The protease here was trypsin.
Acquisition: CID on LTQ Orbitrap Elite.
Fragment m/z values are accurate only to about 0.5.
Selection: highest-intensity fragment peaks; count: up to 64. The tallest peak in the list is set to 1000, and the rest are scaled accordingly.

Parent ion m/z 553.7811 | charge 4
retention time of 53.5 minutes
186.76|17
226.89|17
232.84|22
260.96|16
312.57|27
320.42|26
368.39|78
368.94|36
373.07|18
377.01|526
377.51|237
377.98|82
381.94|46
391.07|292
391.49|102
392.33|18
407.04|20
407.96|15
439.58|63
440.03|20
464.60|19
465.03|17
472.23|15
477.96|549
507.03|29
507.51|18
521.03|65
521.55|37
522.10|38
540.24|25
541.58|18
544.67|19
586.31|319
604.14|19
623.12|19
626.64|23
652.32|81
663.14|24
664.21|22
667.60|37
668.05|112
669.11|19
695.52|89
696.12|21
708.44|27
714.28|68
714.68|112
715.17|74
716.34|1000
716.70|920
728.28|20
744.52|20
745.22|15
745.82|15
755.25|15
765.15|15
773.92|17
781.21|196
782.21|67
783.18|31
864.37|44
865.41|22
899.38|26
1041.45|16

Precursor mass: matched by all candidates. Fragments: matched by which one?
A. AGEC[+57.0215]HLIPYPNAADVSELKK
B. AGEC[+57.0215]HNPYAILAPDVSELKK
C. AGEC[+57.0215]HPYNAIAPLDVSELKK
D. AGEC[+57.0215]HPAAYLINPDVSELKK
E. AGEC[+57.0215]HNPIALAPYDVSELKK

A; AGEC[+57.0215]HLIPYPNAADVSELKK.

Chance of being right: 99%
Ions assigned:
| m/z | ion |
|---|---|
| 716.34 | y13++ |
| 477.96 | y13+++ |
| 586.31 | y11++ |
| 391.07 | b7++ |
| 781.21 | b7 |
| 714.68 | y19+++ |
| 668.05 | y12++ |
| 695.52 | y18+++ |
| 652.32 | y17+++ |
| 782.21 | b7 iso1 |